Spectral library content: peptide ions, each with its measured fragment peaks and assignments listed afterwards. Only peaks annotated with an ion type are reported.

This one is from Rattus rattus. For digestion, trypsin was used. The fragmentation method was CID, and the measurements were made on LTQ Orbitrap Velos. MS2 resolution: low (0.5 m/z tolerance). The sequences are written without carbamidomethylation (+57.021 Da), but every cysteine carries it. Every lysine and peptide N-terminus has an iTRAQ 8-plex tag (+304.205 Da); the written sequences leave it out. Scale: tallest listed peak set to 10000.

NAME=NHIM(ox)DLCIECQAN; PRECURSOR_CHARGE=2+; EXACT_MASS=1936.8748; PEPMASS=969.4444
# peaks
(419.3 1632) [b1]; (475.2 892) [y4-NH3]; (492.2 831) [y4]; (556.3 2006) [b2]; (659.5 1326) [b8(2+)];
(669.4 2529) [b3]; (670.5 438) [b3 13C]; (724.1 4324) [b9(2+)]; (734.4 452) [y6]; (804.1 2795) [b10(2+)];
(816.4 1893) [b4]; (867.9 5869) [b11(2+)]; (903.6 10000) [b12(2+)]; (931.6 3586) [b5]; (932.6 887) [b5 13C];
(1007.5 565) [y8]; (1044.6 5020) [b6]; (1045.6 1306) [b6 13C]; (1204.6 2068) [b7]; (1205.6 1124) [b7 13C];
(1269.5 525) [y10]; (1317.7 4749) [b8]; (1318.7 2345) [b8 13C]; (1382.6 1310) [y11]; (1383.8 648) [y11 13C];
(1446.7 4917) [b9]; (1447.7 2096) [b9 13C]; (1519.6 423) [y12]; (1606.7 642) [b10]
Assignment confidence: 99%

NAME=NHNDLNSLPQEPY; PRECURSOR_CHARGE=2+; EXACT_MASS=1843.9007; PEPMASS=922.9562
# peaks
(279.2 467) [y2]; (390.2 313) [y3-H2O]; (408.2 254) [y3]; (419.4 259) [b1]; (556.3 356) [b2];
(598.0 845) [b8-H2O(2+)]; (615.4 299) [y5-H2O]; (616.3 429) [y5-NH3]; (633.3 5796) [y5]; (634.3 1334) [y5 13C];
(670.5 277) [b3]; (746.4 426) [y6]; (747.4 133) [y6 13C]; (784.2 3955) [b11(2+)]; (785.4 893) [b4];
(786.4 240) [b4 13C]; (898.6 384) [b5]; (1012.6 1288) [b6]; (1013.6 410) [b6 13C]; (1081.6 592) [b7-H2O];
(1099.6 569) [b7]; (1184.7 551) [a8]; (1194.6 7310) [b8-H2O]; (1195.6 4646) [b8-H2O 13C]; (1212.6 10000) [b8];
(1213.6 4143) [b8 13C]; (1437.7 512) [b10]; (1438.8 217) [b10 13C]; (1549.9 251) [b11-NH3]; (1566.7 1407) [b11];
(1567.8 842) [b11 13C]
Assignment confidence: 99%